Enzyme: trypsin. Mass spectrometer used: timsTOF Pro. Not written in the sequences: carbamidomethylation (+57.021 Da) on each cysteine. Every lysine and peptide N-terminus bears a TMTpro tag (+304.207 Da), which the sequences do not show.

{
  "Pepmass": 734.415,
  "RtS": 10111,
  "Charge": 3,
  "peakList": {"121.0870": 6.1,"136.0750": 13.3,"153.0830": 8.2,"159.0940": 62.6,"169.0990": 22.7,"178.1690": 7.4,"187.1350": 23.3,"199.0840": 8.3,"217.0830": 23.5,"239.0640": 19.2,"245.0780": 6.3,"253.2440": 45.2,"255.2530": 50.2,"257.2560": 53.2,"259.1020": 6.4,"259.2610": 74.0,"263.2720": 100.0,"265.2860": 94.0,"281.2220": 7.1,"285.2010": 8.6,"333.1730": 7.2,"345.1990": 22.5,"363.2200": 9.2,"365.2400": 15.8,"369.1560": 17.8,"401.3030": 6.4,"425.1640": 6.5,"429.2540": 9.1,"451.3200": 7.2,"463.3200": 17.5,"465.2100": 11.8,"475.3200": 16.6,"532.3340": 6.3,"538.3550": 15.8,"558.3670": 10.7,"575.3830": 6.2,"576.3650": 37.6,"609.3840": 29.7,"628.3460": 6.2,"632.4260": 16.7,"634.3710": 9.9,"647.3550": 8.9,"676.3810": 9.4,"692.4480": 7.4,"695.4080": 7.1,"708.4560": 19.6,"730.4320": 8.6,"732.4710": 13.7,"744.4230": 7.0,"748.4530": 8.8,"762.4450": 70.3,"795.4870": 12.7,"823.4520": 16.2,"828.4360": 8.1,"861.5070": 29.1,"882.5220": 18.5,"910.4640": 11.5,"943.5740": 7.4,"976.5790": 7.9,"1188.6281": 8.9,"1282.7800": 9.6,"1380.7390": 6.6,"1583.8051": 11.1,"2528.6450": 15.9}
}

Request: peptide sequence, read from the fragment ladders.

Precursor m/z 734.415 at 3+ works out to 2200.223 Da neutral mass.

With water plus a proton (19.018) as the starting point, the y ladder from the C-terminus reads:
y1 451.3200: +432.3022 = K(+304.21)
y2 538.3550: +87.0350 = S
y3 609.3840: +71.0290 = A
y4 708.4560: +99.0720 = V
y5 795.4870: +87.0310 = S
y6 882.5220: +87.0350 = S
Step from the last y ion to MH+: 1318.71 = an unread stretch

b series (read from the N-terminus; start 1.007, a proton):
b2 475.3200: +474.3127 = possibly A + V, or G + L/I, after taking off the terminal +304.21 (order not shown)
b3 576.3650: +101.0450 = T
b4 762.4450: +186.0800 = W
b5 861.5070: +99.0620 = V

Joining the ladders at b 861.5070 and y 882.5220: 458.21 = an unread stretch

That gives [474.3127 Da]TWV[458.21 Da]SSVASK; these steps do not settle the rest.

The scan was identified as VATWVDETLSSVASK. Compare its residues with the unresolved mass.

474.3127 = (tmtpro)-VA (calculated 474.313)
458.21 = DETL (calculated 458.201)
The peptide's calculated mass is 2200.224 Da.

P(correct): 0.99
Fragment annotation: Imm-W 159.09, y1 451.32, b2 475.32, y2 538.36, b3 576.37, y3 609.38, y4 708.46, b4-18 744.42, b4 762.45, y5 795.49, b5 861.51, y6 882.52, b8-18 1188.63